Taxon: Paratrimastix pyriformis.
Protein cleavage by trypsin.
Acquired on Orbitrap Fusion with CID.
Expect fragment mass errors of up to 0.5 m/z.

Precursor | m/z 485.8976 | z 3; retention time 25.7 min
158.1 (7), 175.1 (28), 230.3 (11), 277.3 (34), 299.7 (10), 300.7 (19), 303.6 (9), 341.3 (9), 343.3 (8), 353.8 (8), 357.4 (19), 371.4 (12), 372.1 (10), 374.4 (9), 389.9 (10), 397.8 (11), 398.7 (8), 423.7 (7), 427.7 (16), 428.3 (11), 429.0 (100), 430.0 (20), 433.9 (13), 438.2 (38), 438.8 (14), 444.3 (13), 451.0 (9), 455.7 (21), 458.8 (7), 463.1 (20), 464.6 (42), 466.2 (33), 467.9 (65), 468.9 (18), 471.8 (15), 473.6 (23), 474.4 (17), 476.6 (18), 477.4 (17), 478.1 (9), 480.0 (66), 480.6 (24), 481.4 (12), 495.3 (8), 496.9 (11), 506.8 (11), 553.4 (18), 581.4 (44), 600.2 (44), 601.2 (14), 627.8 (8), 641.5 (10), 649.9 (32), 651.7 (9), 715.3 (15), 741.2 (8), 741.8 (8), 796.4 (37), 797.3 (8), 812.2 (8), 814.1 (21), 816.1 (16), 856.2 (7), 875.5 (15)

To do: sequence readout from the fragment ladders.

For precursor m/z 485.8976 and charge 3+: neutral mass 1454.671 Da.

y series, C-terminal residue first, counted from water plus a proton (19.018):
y1 175.1: +156.1 = R
y3 463.1: +288.0 = tentatively C(+57.02) + Q, order unknown
y4 600.2: +137.1 = H
y5 715.3: +115.1 = D
y6 875.5: +160.2 = C(+57.02)
From the last y ion to the whole peptide (MH+): 580.2 = residues left unassigned

b series | from N-terminus | start H+ (1.007):
b1 343.3: +342.3 = L/I with the terminal +229.16
b2 444.3: +101.0 = T
b3 581.4: +137.1 = H
b5 856.2: +274.8 = tentatively C(+57.02) + D, or F + Q, or M(+15.99) + Q, order unknown

What the steps support is (+229.16)-LTHC(+57.02)DH[288.0 Da]R; they leave the rest open. L = Leu or Ile.

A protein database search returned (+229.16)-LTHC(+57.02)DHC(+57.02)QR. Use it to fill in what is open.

Gap 288.0 -> C(+57.02)Q (288.089)
Its calculated mass is 1454.671 Da, and the precursor gives 1454.671.

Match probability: 99%
Marked peaks:
- y1-NH3, 158.1
- y1, 175.1
- y4^2, 300.7
- b1, 343.3
- b4^2, 371.4
- b5^2, 429.0
- y6^2, 438.2
- b2, 444.3
- y3, 463.1
- precursor-H2O^3, 480.0
- y7^2, 506.8
- a3, 553.4
- b3, 581.4
- y4, 600.2
- y4 isotope, 601.2
- b8^2, 641.5
- y5, 715.3
- b5, 856.2
- y6, 875.5